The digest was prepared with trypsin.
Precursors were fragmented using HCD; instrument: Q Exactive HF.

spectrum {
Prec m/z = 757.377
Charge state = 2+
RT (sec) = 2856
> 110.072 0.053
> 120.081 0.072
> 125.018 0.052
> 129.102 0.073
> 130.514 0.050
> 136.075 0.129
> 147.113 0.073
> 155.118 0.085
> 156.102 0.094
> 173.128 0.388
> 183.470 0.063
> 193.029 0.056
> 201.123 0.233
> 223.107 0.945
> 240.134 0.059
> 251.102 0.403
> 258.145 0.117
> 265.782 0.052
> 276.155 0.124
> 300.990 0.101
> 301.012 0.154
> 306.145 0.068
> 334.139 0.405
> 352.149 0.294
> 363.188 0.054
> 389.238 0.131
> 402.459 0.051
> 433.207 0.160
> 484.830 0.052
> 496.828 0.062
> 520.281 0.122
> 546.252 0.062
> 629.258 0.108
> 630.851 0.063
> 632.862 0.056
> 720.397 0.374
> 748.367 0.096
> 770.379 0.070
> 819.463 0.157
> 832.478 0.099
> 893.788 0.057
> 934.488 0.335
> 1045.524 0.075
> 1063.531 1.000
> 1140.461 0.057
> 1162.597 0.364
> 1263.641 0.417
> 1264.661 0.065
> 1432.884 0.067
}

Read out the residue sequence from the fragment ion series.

The precursor is at m/z 757.377, its charge is 2+, and its neutral mass is 1512.739 Da.

The y ladder begins at 19.018 (water plus a proton) and is read from the C-terminus:
y1 147.113: +128.095 = K
y2 276.155: +129.042 = E
y3 389.238: +113.083 = L/I
y4 520.281: +131.043 = M
y? 720.397: +200.116 = a gap, perhaps L/I + S, or T + V
y? 819.463: +99.066 = V
y? 934.488: +115.025 = D
y? 1063.531: +129.043 = E
y? 1162.597: +99.066 = V
y? 1263.641: +101.044 = T
Delta mass, final y ion to intact peptide (MH+): 250.11 = a gap, perhaps S + Y

b series read N-terminus first; origin at a proton (1.007):
b2 251.102: +250.095 = a gap, perhaps C + F, or S + Y
b3 352.149: +101.047 = T

Sequence with mass gaps: <gap 250.095>TVEDV<gap 200.116>MLEK. I and L are not distinguished.

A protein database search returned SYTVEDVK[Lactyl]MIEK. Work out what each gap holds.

250.095 Da is SY, whose residues add up to 250.095.
200.116 Da is K[Lactyl], whose residues add up to 200.116.
The whole peptide comes to 1512.738 Da, against 1512.739 measured.

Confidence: probable
Identified fragments: y(1)-H2O = 129.102; immonium Y = 136.075; y(1) = 147.113; internal-TV-CO = 173.128; internal-TV = 201.123; a(2) = 223.107; b(2) = 251.102; y(2)-H2O = 258.145; y(2) = 276.155; b(3)-H2O = 334.139; b(3) = 352.149; y(3) = 389.238; b(4)-H2O = 433.207; y(4) = 520.281; y(5) = 720.397; parent-H2O++ = 748.367; y(6) = 819.463; y(7) = 934.488; y(8)-H2O = 1045.524; y(8) = 1063.531; y(9) = 1162.597; y(10) = 1263.641